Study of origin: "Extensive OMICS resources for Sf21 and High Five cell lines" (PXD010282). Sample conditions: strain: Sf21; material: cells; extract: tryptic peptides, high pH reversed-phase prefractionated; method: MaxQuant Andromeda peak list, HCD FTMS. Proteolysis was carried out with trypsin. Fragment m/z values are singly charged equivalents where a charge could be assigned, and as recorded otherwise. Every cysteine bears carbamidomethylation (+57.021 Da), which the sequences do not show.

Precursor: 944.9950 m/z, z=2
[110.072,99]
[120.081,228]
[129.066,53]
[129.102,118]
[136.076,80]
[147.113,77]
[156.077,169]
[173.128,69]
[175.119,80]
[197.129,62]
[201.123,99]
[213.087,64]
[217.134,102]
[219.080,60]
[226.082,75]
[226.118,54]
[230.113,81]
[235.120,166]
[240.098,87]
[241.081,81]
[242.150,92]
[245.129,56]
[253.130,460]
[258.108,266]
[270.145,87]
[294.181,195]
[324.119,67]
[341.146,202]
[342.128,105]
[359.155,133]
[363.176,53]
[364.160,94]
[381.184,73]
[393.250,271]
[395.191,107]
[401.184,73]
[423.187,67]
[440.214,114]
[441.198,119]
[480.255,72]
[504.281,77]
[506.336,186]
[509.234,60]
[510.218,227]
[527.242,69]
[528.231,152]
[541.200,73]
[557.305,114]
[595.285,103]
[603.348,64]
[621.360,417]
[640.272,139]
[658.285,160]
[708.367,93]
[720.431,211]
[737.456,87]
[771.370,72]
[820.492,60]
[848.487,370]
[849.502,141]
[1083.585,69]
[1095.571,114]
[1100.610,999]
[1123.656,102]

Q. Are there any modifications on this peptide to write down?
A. No reportable modification.

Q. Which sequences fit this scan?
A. {"QETVSMIPPVVLDVQPH": "confident, 99%"}

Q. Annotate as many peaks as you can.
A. 156.08 (y1); 253.13 (y2); 381.18 (y3); 480.26 (y4); 595.29 (y5); 708.37 (y6); 1100.61 (y10); 258.11 (b2); 359.16 (b3); 235.12 (y2-H2O); 363.18 (y3-H2O); 364.16 (y3-NH3); 1083.59 (y10-NH3); 240.10 (b2-H2O); 241.08 (b2-NH3); 341.15 (b3-H2O); 342.13 (b3-NH3); 440.21 (b4-H2O); 441.20 (b4-NH3); 527.24 (b5-H2O); 528.23 (b5-NH3); 658.29 (b6-H2O); 771.37 (b7-H2O); 230.11 (a2); 173.13 (internal TV-CO); 197.13 (internal PV); 201.12 (internal TV); 219.08 (internal SM); 226.12 (internal QP); 294.18 (internal PPV); 393.25 (internal PPVV); 506.34 (internal PPVVL); 621.36 (internal PPVVLD); 110.07 (imm H)

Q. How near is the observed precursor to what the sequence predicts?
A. Expected m/z 944.9955; deviation -0.5 ppm.

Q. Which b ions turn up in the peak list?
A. b2 and b3.

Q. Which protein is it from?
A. tRNA (cytosine(34)-C(5))-methyltransferase (LOC118277603, A0A9R0DS07, Spodoptera frugiperda), residues 186 to 202 (shared; other genes: 1).

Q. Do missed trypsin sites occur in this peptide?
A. None were missed.